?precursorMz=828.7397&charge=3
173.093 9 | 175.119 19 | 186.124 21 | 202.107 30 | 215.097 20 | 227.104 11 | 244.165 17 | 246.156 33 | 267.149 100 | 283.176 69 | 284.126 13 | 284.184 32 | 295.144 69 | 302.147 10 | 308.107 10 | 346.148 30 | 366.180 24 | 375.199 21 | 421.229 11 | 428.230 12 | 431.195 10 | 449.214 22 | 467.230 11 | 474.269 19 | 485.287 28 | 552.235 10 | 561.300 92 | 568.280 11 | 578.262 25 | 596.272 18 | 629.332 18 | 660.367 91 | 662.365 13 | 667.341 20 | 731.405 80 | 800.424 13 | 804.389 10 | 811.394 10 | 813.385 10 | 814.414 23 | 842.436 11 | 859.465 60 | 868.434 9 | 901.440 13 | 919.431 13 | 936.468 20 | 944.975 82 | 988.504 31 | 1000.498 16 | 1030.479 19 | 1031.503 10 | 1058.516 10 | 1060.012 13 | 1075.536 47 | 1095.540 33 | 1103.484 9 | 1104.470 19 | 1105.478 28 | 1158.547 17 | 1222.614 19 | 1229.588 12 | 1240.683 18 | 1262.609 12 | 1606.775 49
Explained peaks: 175.119 is y1, 246.156 is y2, 375.199 is y3, 474.269 is y4, 561.300 is y5, 660.367 is y6, 731.405 is y7, 859.465 is y8, 988.504 is y9, 1075.536 is y10, 1222.614 is y11, 1606.775 is y15, 944.975 is y18^2+, 1060.012 is y20^2+, 1095.540 is y21^2+, 295.144 is b2, 366.180 is b3, 467.230 is b4, 596.272 is b5, 1262.609 is b12, 813.385 is b15^2+, 842.436 is y8-NH3, 421.229 is y8-H2O^2+, 1058.516 is y10-NH3, 936.468 is y18-NH3^2+, 1000.498 is y19-H2O^2+, 449.214 is b4-H2O, 578.262 is b5-H2O, 267.149 is a2, 568.280 is a5, 173.093 is int(AT), 186.124 is int(GK), 227.104 is int(EP), 283.176 is int(PGK), 284.126 is int(EPG)
First choice: FFATEPGKPESAFSEQAVSVEAR (0.99)
PTMs: none; Explained intensity: 71%; Bond coverage: 16 of 22; From protein: protochlorophyllide reductase (Esi_0290_0015, D7FVG7); Protein's organism: Ectocarpus siliculosus; Precursor neutral mass: 2483.197 Da; Stretches of unproven order: P6-K8, P9-A12

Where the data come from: Source organism: Ectocarpus siliculosus. Recorded for this sample: strain: Ec32; material: histones from isolated nuclei; extract: acid-extracted histones, SDS-PAGE gel band, protease digest. Protein digestion was performed with trypsin. Instrument and fragmentation method: Q Exactive HF-X, HCD.